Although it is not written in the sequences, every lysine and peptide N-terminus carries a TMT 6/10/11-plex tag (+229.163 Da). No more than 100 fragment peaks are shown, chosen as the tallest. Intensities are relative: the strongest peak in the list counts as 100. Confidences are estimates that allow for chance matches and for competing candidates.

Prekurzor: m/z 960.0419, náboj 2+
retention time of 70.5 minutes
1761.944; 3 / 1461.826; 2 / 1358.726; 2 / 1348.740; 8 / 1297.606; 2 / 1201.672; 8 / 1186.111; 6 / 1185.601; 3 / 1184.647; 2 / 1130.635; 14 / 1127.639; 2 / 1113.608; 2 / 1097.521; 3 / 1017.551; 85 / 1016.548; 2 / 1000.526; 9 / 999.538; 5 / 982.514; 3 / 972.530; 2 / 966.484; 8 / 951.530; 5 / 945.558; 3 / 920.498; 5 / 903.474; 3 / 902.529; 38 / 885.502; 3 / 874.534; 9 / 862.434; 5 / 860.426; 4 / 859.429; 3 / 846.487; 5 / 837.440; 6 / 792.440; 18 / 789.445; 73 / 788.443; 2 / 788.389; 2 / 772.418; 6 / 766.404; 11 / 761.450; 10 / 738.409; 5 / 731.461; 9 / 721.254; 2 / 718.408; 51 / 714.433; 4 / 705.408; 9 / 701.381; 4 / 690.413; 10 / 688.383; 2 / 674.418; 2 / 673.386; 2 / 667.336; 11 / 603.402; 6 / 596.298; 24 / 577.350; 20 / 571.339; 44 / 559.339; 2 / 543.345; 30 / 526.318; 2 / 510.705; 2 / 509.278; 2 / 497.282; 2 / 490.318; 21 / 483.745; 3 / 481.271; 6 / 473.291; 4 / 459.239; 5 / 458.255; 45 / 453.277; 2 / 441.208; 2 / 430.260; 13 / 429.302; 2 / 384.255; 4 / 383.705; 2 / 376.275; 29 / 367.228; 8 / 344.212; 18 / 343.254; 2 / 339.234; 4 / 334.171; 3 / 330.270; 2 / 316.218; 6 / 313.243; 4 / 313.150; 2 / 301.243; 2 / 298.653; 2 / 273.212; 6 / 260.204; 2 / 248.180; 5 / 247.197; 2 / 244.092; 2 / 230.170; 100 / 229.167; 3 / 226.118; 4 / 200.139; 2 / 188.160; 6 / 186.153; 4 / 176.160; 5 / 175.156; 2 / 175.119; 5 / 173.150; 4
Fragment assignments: 226.118 is int PQ, 230.170 is intact tag, 313.150 is int PQS, 316.218 is a1+, 344.212 is b1+, 376.275 is y1+, 430.260 is a2+, 441.208 is int PQSQ, 458.255 is b2+, 473.291 is y2-NH3+, 490.318 is y2+, 509.278 is y7++, 543.345 is a3+, 559.339 is y3-H2O+, 571.339 is b3+, 577.350 is y3+, 688.383 is y4-NH3+, 690.413 is a4+, 701.381 is b4-NH3+, 705.408 is y4+, 718.408 is b4+, 761.450 is a5+, 772.418 is b5-NH3+, 788.443 is y12++, 789.445 is b5+, 792.440 is y5+, 874.534 is a6+, 885.502 is b6-NH3+, 902.529 is b6+, 903.474 is y6-NH3+, 920.498 is y6+, 951.530 is precursor-NH3++, 999.538 is y7-H2O+, 1000.526 is y7-NH3+, 1017.551 is y7+, 1113.608 is y8-NH3+, 1127.639 is b8+, 1130.635 is y8+, 1184.647 is y9-NH3+, 1201.672 is y9+, 1348.740 is y10+, 1461.826 is y11+
Putative IDs:
#1 NNIFALPQSQSNK: 99%
Intensity explained: 75%
Bonds covered: 12 of 12
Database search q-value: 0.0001
Precursor neutral mass: 1918.069 Da
Order not shown by the fragments: none

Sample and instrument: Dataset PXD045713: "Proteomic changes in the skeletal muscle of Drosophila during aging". Taxon: Drosophila melanogaster. Experimental condition: run type: fraction series; strain: w1118; material: thorax (skeletal muscle), male; mixed conditions: age 1 week and 8 weeks; fraction: 6. Enzymatic digestion was performed using trypsin. Fragmentation by HCD; spectra measured on Orbitrap Fusion.